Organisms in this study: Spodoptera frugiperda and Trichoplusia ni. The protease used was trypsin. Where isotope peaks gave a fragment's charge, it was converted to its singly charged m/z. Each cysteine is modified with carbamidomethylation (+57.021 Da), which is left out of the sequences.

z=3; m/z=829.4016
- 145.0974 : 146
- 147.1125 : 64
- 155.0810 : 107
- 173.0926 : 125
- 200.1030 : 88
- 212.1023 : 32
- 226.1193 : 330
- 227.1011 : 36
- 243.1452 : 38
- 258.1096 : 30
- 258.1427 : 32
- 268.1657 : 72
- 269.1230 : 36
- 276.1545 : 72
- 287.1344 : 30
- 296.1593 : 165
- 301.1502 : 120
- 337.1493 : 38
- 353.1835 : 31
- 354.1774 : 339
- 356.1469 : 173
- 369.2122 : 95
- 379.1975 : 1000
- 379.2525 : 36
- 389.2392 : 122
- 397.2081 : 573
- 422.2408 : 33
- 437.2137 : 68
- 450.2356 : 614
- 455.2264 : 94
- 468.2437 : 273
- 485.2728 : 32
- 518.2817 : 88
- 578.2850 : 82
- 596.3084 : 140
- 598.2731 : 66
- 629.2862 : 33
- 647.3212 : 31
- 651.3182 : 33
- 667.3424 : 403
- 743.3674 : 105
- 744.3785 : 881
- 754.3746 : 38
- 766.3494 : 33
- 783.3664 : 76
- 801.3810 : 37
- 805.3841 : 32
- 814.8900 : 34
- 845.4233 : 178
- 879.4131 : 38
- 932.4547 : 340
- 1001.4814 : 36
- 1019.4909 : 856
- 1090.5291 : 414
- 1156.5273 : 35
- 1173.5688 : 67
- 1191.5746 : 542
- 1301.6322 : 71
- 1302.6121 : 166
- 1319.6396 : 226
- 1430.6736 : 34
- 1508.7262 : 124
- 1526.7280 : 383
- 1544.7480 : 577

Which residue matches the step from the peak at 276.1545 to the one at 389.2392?
The gap comes to 113.0847. The residue that fits is leucine or isoleucine (L/I), residue mass 113.0841.

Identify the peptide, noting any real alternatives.
(pyro)-QLATAQASSTPQQTASSTPEELEK, 99%

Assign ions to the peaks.
  145.0974 int AT-CO
  147.1125 y(1)
  155.0810 int AT-H2O
  173.0926 int AT
  200.1030 int AQ
  226.1193 int PQ
  227.1011 int PE
  258.1427 y(2)-H2O
  268.1657 a(3)
  269.1230 int QAS-H2O
  276.1545 y(2)
  287.1344 int QAS
  296.1593 b(3)
  301.1502 int TAQ
  354.1774 int PQQ
  356.1469 int PEE
  369.2122 a(4)
  379.1975 b(4)-H2O
  389.2392 y(3)
  397.2081 b(4)
  450.2356 b(5)-H2O
  455.2264 int TPQQ
  468.2437 b(5)
  518.2817 y(4)
  578.2850 b(6)-H2O
  596.3084 b(6)
  598.2731 int PEELE
  647.3212 y(5)
  651.3182 y(12)-H2O++
  667.3424 b(7)
  744.3785 y(6)
  754.3746 b(8)
  814.8900 y(15)-NH3++
  845.4233 y(7)
  932.4547 y(8)
  1001.4814 y(9)-H2O
  1019.4909 y(9)
  1090.5291 y(10)
  1173.5688 y(11)-H2O
  1191.5746 y(11)
  1301.6322 y(12)-H2O
  1302.6121 y(12)-NH3
  1319.6396 y(12)
  1430.6736 y(13)-NH3
  1526.7280 y(14)-H2O
  1544.7480 y(14)